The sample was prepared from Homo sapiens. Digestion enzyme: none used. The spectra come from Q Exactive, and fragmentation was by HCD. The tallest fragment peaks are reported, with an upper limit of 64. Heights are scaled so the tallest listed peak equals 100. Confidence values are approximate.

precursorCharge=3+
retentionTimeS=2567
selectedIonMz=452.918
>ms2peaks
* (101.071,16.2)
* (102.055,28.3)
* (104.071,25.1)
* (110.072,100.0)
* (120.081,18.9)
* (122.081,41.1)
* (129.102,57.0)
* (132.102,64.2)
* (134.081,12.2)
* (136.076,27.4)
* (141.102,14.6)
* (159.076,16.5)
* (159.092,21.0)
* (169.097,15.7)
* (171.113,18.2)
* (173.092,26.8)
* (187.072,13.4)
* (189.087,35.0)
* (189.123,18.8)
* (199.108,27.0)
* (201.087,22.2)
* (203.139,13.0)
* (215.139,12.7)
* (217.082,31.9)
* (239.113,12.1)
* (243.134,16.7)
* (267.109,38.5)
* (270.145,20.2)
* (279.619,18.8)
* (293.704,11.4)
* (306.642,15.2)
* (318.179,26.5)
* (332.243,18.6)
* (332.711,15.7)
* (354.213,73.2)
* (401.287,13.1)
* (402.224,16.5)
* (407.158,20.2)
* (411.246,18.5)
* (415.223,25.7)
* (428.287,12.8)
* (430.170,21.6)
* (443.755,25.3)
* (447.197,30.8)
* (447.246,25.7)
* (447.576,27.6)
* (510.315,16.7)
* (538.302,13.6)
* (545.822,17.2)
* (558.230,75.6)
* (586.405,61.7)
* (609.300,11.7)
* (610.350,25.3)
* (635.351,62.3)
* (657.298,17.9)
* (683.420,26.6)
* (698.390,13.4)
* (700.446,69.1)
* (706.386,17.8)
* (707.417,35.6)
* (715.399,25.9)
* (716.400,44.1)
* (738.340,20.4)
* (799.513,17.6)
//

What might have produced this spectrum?
HEYQVNGKRIL
Probability correct: 0.99

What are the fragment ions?
y1 (132.10), y3 (401.29), y5 (586.41), y5^2 (293.70), y6 (700.45), y7 (799.51), y9^2 (545.82), b2 (267.11), b3 (430.17), b4 (558.23), b4^2 (279.62), b5 (657.30), y6-NH3 (683.42), a2 (239.11), prec-NH3^3 (447.25), immonium Q (101.07), immonium E (102.06), immonium H (110.07), immonium Y (136.08), prec-NH3^3+i (447.58)